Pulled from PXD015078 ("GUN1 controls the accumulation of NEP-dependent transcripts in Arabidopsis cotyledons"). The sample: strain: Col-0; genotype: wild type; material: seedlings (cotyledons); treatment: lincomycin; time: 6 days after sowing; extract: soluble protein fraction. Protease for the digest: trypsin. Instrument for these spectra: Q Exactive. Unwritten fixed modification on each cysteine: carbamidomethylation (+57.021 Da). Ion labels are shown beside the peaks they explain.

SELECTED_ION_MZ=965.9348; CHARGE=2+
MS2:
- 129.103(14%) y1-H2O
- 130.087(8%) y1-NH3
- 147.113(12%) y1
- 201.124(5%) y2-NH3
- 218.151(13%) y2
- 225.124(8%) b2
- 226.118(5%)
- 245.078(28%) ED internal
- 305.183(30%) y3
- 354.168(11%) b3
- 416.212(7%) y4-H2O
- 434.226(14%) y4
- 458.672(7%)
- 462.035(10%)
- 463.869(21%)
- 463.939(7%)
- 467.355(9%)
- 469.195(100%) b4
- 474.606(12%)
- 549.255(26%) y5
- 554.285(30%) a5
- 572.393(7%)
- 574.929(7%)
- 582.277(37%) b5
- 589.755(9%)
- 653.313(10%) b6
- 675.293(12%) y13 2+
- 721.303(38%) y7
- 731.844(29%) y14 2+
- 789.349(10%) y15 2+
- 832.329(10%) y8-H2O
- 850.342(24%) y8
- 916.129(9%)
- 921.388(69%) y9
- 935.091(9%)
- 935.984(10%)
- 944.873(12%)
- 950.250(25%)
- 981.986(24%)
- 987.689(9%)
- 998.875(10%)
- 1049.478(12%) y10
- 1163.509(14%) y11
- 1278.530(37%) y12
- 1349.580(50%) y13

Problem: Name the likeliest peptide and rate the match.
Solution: [Gln->pyro-Glu]-QLEDIADNKAEGDDESAK - near certain

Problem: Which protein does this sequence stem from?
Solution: TSA1-like protein (NAI2, Q9LSB4), residues 322 to 339 (shared; other genes: 2).